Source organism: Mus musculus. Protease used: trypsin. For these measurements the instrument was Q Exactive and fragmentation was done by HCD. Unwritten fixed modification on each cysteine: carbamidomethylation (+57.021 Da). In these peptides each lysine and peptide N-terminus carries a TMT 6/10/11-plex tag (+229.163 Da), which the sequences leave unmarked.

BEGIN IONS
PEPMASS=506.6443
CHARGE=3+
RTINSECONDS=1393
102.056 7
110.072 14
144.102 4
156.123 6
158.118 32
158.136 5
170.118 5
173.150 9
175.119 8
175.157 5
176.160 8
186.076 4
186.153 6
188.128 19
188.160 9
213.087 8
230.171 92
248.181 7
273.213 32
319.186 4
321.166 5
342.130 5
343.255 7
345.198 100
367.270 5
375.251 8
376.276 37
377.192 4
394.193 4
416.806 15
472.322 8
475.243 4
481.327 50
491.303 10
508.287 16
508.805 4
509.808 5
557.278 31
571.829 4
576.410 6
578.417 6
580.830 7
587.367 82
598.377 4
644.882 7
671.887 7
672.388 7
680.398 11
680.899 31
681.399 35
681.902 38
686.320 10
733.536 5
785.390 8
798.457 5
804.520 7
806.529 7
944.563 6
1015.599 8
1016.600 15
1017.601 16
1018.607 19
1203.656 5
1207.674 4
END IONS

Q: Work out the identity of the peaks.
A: 376.276 (y1 +K), 733.536 (y2 +K), 367.270 (y2²⁺), 416.806 (y3²⁺ +V), 481.327 (y4²⁺ +E), 587.367 (y6²⁺ +PD), 345.198 (b1 +N(deam)), 557.278 (b3 +PD), 686.320 (b4 +E), 785.390 (b5 +V), 571.829 (b6²⁺ +K), 472.322 (y4-H2O²⁺), 342.130 (int. PDE), 798.457 (int. PDEVK), 102.056 (immonium E), 230.171 (intact tag)

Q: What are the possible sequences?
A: N(deam)PDEVKK
Reliability: 98%

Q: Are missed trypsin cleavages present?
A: Uncut after K6; total 1.

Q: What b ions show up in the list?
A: b1, b3, b4, b5 and b6.